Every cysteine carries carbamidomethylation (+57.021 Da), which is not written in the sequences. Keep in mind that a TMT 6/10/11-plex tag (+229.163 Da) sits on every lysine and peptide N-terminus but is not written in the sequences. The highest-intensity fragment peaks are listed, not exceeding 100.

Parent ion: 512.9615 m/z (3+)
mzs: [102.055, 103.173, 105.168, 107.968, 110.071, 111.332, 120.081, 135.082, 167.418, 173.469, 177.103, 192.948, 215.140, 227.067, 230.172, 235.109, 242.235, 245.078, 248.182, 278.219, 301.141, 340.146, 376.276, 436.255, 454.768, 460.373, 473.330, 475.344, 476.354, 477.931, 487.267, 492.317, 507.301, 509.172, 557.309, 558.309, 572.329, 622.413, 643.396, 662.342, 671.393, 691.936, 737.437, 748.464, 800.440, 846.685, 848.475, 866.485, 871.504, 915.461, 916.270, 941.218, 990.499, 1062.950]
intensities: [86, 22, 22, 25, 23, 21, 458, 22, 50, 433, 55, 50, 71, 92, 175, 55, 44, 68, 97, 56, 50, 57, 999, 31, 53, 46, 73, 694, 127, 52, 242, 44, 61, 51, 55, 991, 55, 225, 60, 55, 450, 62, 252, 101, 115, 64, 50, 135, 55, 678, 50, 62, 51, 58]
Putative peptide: DAAAIEDFVK
Confidence in the match: secure
Monoisotopic mass: 1535.8601 Da
Precursor mass error: +1.7 ppm
Bonds covered: 7 of 9
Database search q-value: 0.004
Protein: phosphoribosylaminoimidazole carboxylase (CHLRE_12g503300v5, A8IJJ8)
Organism: Chlamydomonas reinhardtii
Neutral mass: 1535.863 Da
Residues whose order the peaks leave open: D1-A3
Ion assignments:
y1	376.276
y2	475.344
y3	622.413
y4	737.437
y5	866.485
b3	487.267
b4	558.309
b5	671.393
b6	800.440
b7	915.461
y5-H2O	848.475
a5	643.396
internal-ED-H2O	227.067
internal-ED	245.078
imm. E	102.055
imm. F	120.081
cleaved tag	230.172

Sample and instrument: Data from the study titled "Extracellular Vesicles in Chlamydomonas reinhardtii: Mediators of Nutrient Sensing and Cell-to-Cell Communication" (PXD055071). The material is from Chlamydomonas reinhardtii. Recorded for this sample: material: extracellular vesicles from culture medium. Proteolytic enzyme: trypsin. Spectra from Orbitrap Fusion, fragmentation method HCD.